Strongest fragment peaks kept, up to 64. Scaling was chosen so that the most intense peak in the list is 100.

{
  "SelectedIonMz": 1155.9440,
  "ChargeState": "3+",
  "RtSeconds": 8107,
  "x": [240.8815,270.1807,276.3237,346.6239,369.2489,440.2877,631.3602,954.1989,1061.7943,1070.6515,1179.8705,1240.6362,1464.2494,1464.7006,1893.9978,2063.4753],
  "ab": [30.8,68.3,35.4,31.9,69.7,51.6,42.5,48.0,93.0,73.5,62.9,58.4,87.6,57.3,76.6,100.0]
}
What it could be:
- [Carbamyl]-ILVAVGNIAGISSVDDQVKTTTPAAESQFYTVK | 0.40
Explained peaks:
y28^2	1464.25
b3	369.25
b2	270.18
y11	1240.64
b4	440.29

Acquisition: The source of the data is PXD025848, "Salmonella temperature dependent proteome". The sample was prepared from Salmonella enterica subsp. enterica serovar Typhimurium str. 14028S. Sample conditions: strain: 14028s (NCTC 12023); genotype: wild type; material: whole cell lysate; treatment: growth temperature 20 °C; medium: LB medium. Digestion enzyme: trypsin. Analysis was carried out on Q Exactive.